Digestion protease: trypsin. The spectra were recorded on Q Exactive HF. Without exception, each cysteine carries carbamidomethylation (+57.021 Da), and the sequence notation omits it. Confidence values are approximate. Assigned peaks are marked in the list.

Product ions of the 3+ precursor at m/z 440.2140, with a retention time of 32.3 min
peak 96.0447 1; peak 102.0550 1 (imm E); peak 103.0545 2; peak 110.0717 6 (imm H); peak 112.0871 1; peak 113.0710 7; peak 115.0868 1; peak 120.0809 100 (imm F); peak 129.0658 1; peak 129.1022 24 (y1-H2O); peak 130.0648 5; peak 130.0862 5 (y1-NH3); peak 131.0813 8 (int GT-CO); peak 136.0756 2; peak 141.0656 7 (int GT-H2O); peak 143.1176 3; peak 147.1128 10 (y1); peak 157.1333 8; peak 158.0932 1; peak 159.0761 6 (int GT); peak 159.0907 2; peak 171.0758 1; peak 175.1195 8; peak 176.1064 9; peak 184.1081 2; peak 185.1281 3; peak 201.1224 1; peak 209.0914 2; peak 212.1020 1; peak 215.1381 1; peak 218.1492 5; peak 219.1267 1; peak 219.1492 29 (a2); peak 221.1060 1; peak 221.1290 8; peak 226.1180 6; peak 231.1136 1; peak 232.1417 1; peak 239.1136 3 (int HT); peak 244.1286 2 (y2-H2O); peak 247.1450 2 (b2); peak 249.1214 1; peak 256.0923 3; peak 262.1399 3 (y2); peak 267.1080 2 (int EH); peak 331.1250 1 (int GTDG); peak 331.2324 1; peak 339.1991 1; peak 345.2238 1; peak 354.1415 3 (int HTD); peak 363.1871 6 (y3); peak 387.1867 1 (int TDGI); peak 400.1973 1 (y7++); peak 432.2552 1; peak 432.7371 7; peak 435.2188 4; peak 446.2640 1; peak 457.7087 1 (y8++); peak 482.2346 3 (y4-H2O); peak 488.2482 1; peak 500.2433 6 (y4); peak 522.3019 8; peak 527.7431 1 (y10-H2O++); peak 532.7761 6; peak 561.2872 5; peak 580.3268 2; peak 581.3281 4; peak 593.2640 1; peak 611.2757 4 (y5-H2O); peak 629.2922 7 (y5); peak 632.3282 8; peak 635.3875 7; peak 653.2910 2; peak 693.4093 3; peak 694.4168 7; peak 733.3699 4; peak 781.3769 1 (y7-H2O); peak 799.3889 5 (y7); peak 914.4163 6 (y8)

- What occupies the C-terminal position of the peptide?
  It is lysine (K).

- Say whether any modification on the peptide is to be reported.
  No.

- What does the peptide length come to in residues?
  Residues: 12.

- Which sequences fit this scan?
  FVGTDGIEHTDK (confidence 99%)